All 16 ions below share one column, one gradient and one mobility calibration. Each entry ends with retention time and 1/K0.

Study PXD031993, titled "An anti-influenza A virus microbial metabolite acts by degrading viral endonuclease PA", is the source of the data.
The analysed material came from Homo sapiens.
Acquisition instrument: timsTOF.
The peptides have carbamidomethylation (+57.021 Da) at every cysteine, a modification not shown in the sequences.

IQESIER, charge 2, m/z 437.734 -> 1/K0 0.812, RT 11.1 min
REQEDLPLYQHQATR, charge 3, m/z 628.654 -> 1/K0 0.877, RT 18.7 min
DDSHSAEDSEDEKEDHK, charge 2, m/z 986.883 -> 1/K0 1.109, RT 6.1 min
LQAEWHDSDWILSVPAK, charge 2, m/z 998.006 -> 1/K0 1.181, RT 63.5 min
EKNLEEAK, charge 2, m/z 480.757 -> 1/K0 0.824, RT 6.7 min
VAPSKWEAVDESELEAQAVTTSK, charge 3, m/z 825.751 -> 1/K0 1.079, RT 47.0 min
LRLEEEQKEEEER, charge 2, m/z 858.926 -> 1/K0 1.067, RT 9.8 min
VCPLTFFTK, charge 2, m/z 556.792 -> 1/K0 0.883, RT 62.6 min
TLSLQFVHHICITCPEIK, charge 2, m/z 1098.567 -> 1/K0 1.311, RT 58.7 min
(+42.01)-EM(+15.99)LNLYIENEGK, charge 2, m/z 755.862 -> 1/K0 1.018, RT 31.3 min
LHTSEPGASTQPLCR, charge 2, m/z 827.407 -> 1/K0 1.053, RT 14.4 min
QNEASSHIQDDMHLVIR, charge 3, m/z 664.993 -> 1/K0 0.917, RT 38.1 min
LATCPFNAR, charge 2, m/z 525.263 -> 1/K0 0.845, RT 24.4 min
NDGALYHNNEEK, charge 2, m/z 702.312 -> 1/K0 0.993, RT 7.5 min
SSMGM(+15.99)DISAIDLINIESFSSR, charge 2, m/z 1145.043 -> 1/K0 1.262, RT 82.0 min
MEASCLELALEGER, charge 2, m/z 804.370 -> 1/K0 1.052, RT 57.1 min